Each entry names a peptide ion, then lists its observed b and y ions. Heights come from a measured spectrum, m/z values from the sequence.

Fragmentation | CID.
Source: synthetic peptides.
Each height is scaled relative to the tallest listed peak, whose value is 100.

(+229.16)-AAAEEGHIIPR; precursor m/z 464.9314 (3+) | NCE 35
175.119 8 y1
272.172 23 y2
301.207 2 b1
318.203 41 y5²⁺
346.714 46 y6²⁺
372.244 3 b2
385.256 66 y3
411.235 26 y7²⁺
443.282 29 b3
448.227 88 b7²⁺
475.756 1 y8²⁺
498.340 100 y4
504.769 35 b8²⁺
511.275 2 y9²⁺
546.793 2 y10²⁺
561.311 16 b9²⁺
572.324 41 b4
609.838 1 b10²⁺
635.399 7 y5
692.420 7 y6
701.367 34 b5
758.388 47 b6
821.463 1 y7
895.447 2 b7

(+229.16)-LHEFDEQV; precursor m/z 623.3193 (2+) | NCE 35
246.145 2 y2
343.254 1 b1
436.229 15 b5²⁺
480.313 4 b2
500.750 13 b6²⁺
564.780 100 b7²⁺
756.424 5 b4
871.451 6 b5
903.384 1 y7
1000.494 11 b6

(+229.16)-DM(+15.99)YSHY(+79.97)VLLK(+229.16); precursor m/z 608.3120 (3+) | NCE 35
345.197 5 b1
376.276 40 y1
440.197 21 b5²⁺
472.775 1 y5²⁺
489.360 48 y2
492.233 2 b2
541.304 9 y6²⁺
561.712 100 b6²⁺
584.820 3 y7²⁺
602.444 27 y3
611.246 9 b7²⁺
655.296 5 b3
667.788 49 b8²⁺
701.512 30 y4
724.330 12 b9²⁺
739.869 7 y9²⁺
742.328 9 b4
879.387 3 b5
944.542 10 y5

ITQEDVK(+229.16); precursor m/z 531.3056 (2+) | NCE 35
215.139 3 b2
343.198 4 b3
360.210 2 y4²⁺
376.276 100 y1
424.240 44 y5²⁺
472.240 17 b4
474.764 25 y6²⁺
475.344 34 y2
587.267 17 b5
590.371 39 y3
686.336 30 b6
719.414 43 y4
847.472 12 y5
948.520 1 y6

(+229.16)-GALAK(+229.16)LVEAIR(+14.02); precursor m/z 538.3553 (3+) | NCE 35
189.135 20 y1
287.192 3 b1
302.219 2 y2
357.729 1 y6²⁺
358.229 7 b2
373.256 28 y3
450.308 25 b5²⁺
471.313 11 b3
502.298 8 y4
506.850 31 b6²⁺
542.350 7 b4
556.384 27 b7²⁺
571.877 7 y8²⁺
601.367 7 y5
620.905 89 b8²⁺
628.419 10 y9²⁺
656.424 100 b9²⁺
663.937 9 y10²⁺
712.966 38 b10²⁺
714.451 14 y6
1012.692 1 b6

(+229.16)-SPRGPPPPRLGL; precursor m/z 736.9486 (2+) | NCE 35
317.202 14 b1
411.245 5 b6²⁺
414.255 1 b2
423.763 1 y8²⁺
452.274 1 y9²⁺
458.309 1 y4
459.772 8 b7²⁺
508.298 5 b8²⁺
530.325 3 y10²⁺
555.361 4 y5
570.356 30 b3
578.851 27 y11²⁺
586.349 38 b9²⁺
627.378 20 b4
642.891 6 b10²⁺
652.414 5 y6
671.401 100 b11²⁺
724.430 2 b5
749.467 5 y7
821.483 3 b6
846.520 36 y8
903.541 52 y9
918.536 2 b7
1015.589 2 b8
1156.695 3 y11

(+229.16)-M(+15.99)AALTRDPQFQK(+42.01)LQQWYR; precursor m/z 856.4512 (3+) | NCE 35
338.182 6 y2
377.206 11 b1
445.260 6 b6²⁺
447.235 4 y6²⁺
448.243 5 b2
502.773 100 b7²⁺
519.280 6 b3
524.262 15 y3
532.288 2 y7²⁺
596.317 3 y8²⁺
615.329 8 b9²⁺
632.364 7 b4
652.320 22 y4
669.851 17 y9²⁺
688.863 12 b10²⁺
733.412 7 b5
752.893 19 b11²⁺
780.379 27 y5
782.407 17 y11²⁺
837.945 42 b12²⁺
839.920 20 y12²⁺
889.513 6 b6
893.463 28 y6
894.487 36 b13²⁺
917.971 12 y13²⁺
958.517 20 b14²⁺
968.495 30 y14²⁺
1004.540 12 b7
1022.546 33 b15²⁺
1025.037 9 y15²⁺
1060.555 46 y16²⁺
1063.568 22 y7
1096.074 90 y17²⁺
1101.592 11 b8
1115.586 17 b16²⁺
1191.627 16 y8
1197.117 16 b17²⁺
1229.651 2 b9
1338.695 13 y9
1376.719 2 b10
1466.754 2 y10
1504.778 2 b11
1563.807 90 y11
1678.834 3 y12

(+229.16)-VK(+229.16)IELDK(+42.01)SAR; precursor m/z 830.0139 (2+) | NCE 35
329.239 5 b1
333.188 2 y3
503.294 92 y4
521.357 2 b5²⁺
578.871 22 b6²⁺
618.321 5 y5
663.924 13 b7²⁺
665.898 12 y9²⁺
686.497 15 b2
707.440 11 b8²⁺
731.405 21 y6
742.958 13 b9²⁺
799.581 29 b3
860.447 8 y7
928.623 23 b4
973.531 13 y8
1041.707 7 b5
1156.734 100 b6
1326.840 4 b7
1330.789 10 y9
1413.872 3 b8
1484.909 7 b9

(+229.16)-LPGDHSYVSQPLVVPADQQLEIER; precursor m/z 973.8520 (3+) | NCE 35
343.254 5 b1
375.211 1 b5²⁺
418.727 5 b6²⁺
497.328 1 b3
500.258 5 b7²⁺
515.762 3 y8²⁺
546.288 1 y4
549.793 16 b8²⁺
593.309 5 b9²⁺
599.807 7 y10²⁺
612.355 4 b4
649.341 7 y11²⁺
657.338 31 b10²⁺
659.372 1 y5
705.864 5 b11²⁺
749.414 4 b5
755.417 1 y13²⁺
762.406 36 b12²⁺
787.431 4 y6
803.944 16 y14²⁺
811.941 47 b13²⁺
836.446 3 b6
861.475 100 b14²⁺
867.973 4 y15²⁺
910.001 3 b15²⁺
911.489 1 y16²⁺
915.489 5 y7
945.520 3 b16²⁺
961.023 1 y17²⁺
999.510 3 b7
1003.033 4 b17²⁺
1030.516 4 y8
1067.062 1 b18²⁺
1098.578 7 b8
1101.553 3 y9
1131.092 3 b19²⁺
1154.600 1 y20²⁺
1185.610 3 b9
1187.634 4 b20²⁺
1198.606 80 y10
1240.624 5 y22²⁺
1252.155 3 b21²⁺
1289.151 5 y23²⁺
1297.675 35 y11
1308.697 4 b22²⁺
1313.669 16 b10
1373.219 4 b23²⁺
1396.743 7 y12
1606.880 16 y14
1622.874 3 b13
1721.942 3 b14
1821.970 1 y16

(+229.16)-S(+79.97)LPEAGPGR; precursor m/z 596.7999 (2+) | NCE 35
175.119 3 y1
229.130 1 y5²⁺
293.651 1 y6²⁺
329.193 8 y3
342.177 2 y7²⁺
386.215 20 y4
397.169 30 b1
457.252 100 y5
510.253 10 b2
586.294 2 y6
683.347 88 y7
736.348 50 b4
796.431 54 y8
807.385 19 b5
864.407 11 b6
1018.481 4 b8

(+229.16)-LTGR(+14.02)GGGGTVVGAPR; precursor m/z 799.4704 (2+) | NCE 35
272.172 7 y2
343.209 1 y3
343.254 18 b1
400.230 12 y4
444.302 10 b2
450.267 2 b8²⁺
464.254 3 y11²⁺
499.299 7 y5
500.790 14 b9²⁺
501.323 6 b3
549.312 3 y12²⁺
550.325 24 b10²⁺
577.823 20 y13²⁺
598.367 11 y6
599.859 24 b11²⁺
628.370 100 b12²⁺
663.888 62 b13²⁺
671.440 62 b4
699.415 20 y7
712.415 42 b14²⁺
728.462 23 b5
756.436 22 y8
785.483 100 b6
813.458 4 y9
842.505 3 b7
870.479 17 y10
899.526 4 b8
927.501 65 y11
1000.574 6 b9
1097.617 1 y12
1099.642 12 b10
1154.639 2 y13
1198.711 20 b11
1255.687 7 y14
1255.732 11 b12
1326.769 56 b13
1423.822 23 b14